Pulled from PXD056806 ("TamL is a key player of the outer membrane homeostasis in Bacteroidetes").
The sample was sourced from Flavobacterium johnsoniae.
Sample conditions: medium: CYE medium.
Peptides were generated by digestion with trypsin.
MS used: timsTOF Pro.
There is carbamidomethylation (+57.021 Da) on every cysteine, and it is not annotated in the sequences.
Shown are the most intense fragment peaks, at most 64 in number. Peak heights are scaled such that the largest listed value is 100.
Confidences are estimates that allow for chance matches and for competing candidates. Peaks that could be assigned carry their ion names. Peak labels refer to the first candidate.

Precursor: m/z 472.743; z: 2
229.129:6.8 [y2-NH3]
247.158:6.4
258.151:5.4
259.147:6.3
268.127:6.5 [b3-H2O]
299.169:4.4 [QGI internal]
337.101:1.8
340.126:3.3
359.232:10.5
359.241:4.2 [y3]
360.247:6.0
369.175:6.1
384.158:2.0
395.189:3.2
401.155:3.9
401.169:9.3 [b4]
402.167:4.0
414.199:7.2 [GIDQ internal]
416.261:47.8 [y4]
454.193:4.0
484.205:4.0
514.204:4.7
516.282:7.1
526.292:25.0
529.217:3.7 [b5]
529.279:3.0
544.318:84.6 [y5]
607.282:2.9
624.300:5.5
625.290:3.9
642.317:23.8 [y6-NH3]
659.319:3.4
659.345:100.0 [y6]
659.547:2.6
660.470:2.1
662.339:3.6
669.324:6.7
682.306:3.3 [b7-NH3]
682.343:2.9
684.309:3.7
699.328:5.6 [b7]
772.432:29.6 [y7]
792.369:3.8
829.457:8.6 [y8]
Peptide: N(+0.98)GIDQGIAR
Estimated confidence: near certain
Mods: deamidation on N1
Molecular formula: C38H65N13O15
Monoisotopic mass: 943.4723 Da
Matched intensity: 70%
Bond coverage: 7 of 8
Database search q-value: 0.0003
Taxon: Flavobacterium johnsoniae
Order not fixed by the main ion series: A8-R9